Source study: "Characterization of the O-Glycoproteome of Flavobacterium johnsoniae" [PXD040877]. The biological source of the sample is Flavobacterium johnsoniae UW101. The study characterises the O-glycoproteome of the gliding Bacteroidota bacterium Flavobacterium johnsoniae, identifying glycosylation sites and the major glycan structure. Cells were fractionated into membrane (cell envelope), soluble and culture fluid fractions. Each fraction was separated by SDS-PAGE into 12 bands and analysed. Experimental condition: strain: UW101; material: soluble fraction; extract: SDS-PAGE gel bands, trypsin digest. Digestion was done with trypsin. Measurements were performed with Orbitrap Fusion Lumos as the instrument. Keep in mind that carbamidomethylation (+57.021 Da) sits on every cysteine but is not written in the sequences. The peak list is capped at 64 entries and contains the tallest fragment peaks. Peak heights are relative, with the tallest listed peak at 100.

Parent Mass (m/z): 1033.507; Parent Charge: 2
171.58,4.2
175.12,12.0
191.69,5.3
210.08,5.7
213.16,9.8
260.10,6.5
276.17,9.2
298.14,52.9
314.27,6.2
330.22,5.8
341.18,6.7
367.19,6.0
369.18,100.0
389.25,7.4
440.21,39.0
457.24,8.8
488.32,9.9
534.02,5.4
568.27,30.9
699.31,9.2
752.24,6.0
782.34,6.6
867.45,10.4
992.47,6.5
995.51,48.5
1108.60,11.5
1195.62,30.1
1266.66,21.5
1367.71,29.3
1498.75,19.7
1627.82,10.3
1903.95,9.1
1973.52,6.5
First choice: (+26)-VGDAAQMTASLGASYEVLTR
Estimated probability: 90%
Also possible: none
Theoretical neutral mass: 2065.0150 Da; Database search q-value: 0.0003; Protein: SusC-like TonB-dependent receptor (Fjoh_0736, A5FLZ8); Residues: 796-815; Species: Flavobacterium johnsoniae; Observed mass: 2064.999 Da; Order taken from the database: V1-D3, G12-A13, S14-E16
Assigned peaks: 175.12: y1 | 213.16: internal VL | 260.10: internal QM | 276.17: y2 | 298.14: b3 | 341.18: a4 | 369.18: b4 | 389.25: y3 | 440.21: b5 | 488.32: y4 | 568.27: b6 | 699.31: b7 | 782.34: b8-H2O | 867.45: y7 | 995.51: y9 | 1108.60: y10 | 1195.62: y11 | 1266.66: y12 | 1367.71: y13 | 1498.75: y14